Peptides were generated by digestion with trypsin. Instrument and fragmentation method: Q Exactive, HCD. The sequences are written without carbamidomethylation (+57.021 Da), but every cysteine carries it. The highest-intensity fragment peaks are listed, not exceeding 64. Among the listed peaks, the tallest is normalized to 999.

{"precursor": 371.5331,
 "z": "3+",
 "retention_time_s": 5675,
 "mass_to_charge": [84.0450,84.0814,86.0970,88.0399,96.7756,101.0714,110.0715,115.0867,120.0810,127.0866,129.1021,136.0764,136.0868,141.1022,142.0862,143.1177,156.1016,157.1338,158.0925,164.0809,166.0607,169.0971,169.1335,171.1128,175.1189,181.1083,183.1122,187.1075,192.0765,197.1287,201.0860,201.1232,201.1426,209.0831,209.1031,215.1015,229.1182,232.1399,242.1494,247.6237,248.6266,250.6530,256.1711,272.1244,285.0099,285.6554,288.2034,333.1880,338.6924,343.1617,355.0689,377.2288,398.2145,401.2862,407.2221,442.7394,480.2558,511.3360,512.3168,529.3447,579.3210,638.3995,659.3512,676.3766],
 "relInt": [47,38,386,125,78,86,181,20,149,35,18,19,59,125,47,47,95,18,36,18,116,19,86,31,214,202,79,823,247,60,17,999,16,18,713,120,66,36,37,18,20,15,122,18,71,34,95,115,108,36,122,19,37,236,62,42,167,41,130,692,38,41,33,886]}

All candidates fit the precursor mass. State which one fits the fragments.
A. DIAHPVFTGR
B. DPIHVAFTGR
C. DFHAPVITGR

The answer is DIAHPVFTGR, option A. Matching the b and y ions to the spectrum gives 10 for A, 4 for B and 3 for C.

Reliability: 0.99
Ion assignments: L/I immonium 86.0970 | a1 88.0399 | H immonium 110.0715 | F immonium 120.0810 | y1-NH3 158.0925 | internal-PV-CO 169.1335 | y1 175.1189 | internal-AH-CO 181.1083 | internal-PV 197.1287 | a2 201.1232 | internal-AH 209.1031 | b2 229.1182 | y2 232.1399 | y3 333.1880 | y6 2+ 338.6924 | y7-H2O 2+ 398.2145 | y7 2+ 407.2221 | y8 2+ 442.7394 | y4 480.2558 | y5 579.3210 | y6-NH3 659.3512 | y6 676.3766